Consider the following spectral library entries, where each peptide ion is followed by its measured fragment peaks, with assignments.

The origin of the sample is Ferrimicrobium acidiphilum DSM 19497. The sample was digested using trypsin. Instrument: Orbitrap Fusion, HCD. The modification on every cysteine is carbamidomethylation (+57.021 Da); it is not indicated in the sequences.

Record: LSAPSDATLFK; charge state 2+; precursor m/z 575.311
120.081	1	imm. F
125.107	1	?
129.102	2	y1-H2O
130.086	1	y1-NH3
131.081	2	int. SA-CO
141.102	4	int. AP-CO
147.113	4	y1
155.118	2	?
157.097	2	int. PS-CO
159.076	1	int. SA
169.097	3	int. AP
173.128	12	a2
173.387	1	?
183.113	37	b2-H2O
185.092	2	int. PS
201.123	14	b2
209.128	4	?
226.155	1	?
254.150	23	b3-H2O
272.161	1	b3
294.181	6	y2
300.119	4	int. PSD
371.156	4	int. APSD
407.266	4	y3
430.730	3	y8-H2O^2
432.244	3	?
432.746	4	?
439.735	88	y8^2
454.193	5	?
466.248	2	y9-H2O^2
470.225	1	?
472.204	4	int. PSDAT
475.254	16	y9^2
508.314	5	y4
557.292	2	?
567.278	6	?
579.351	10	y5
585.289	6	int. PSDATL
638.314	1	?
656.326	2	?
694.378	11	y6
704.359	2	?
707.338	1	?
714.347	3	?
725.347	2	b8-H2O
732.357	5	?
763.400	2	y7-H2O
767.428	1	?
781.409	35	y7
785.380	1	?
791.391	2	?
803.397	2	?
860.452	4	y8-H2O
864.484	2	?
878.461	100	y8
931.488	2	y9-H2O
949.498	31	y9
1018.520	3	y10-H2O
1036.529	34	y10
1046.512	3	?
How sure: 99%